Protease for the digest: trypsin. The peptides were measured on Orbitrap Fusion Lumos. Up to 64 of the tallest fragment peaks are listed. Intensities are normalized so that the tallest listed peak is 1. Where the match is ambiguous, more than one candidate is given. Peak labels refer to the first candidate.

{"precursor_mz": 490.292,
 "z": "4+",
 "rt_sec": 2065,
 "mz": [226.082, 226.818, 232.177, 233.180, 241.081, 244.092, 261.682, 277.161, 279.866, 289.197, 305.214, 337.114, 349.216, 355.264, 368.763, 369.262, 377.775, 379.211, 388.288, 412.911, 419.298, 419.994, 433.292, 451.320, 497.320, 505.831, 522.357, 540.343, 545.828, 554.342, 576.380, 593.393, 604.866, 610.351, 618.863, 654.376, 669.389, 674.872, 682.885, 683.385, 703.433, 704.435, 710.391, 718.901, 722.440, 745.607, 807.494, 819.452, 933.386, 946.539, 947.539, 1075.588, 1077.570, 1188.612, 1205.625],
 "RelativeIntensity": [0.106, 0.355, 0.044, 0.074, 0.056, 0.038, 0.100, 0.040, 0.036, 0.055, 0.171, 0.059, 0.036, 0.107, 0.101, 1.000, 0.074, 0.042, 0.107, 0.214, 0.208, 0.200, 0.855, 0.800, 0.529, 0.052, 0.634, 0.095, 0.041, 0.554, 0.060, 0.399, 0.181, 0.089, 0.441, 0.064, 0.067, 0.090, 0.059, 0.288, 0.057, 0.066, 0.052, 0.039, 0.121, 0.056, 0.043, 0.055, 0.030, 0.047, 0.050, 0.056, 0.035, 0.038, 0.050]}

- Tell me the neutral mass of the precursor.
  1957.139 Da, i.e. (m/z − 1.00728) × 4.

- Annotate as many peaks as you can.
  y_1 +K[+304.2071] 451.320 | y_2 +A 522.357 | y_2^2 261.682 | y_3 +A 593.393 | y_4 +E 722.440 | b_1^2 +[+304.2071]-K[+304.2071] 369.262 | b_2^2 +Q 433.292 | b_3^2 +Q 497.320 | b_4^2 +N 554.342 | b_5^2 +E 618.863 | b_6^2 +E 683.385 | b_7^2 +A 718.901 | b_4-NH3^2 545.828 | b_5-NH3^2 610.351 | b_6-NH3^2 674.872 | b_7-NH3^2 710.391 | internal NE-H2O 226.082 | internal NE 244.092 | intact tag 305.214

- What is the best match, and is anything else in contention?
  [+304.2071]-K[+304.2071]QQNEEAAK[+304.2071] - near certain

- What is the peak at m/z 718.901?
  The peak at m/z 718.901 comes from b_7^2, that is, the first 7 residues (KQQNEEA), charge 2+.

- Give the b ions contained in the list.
  b1, b2, b3, b4, b5, b6 and b7.

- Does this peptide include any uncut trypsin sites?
  1 left uncut: after K1.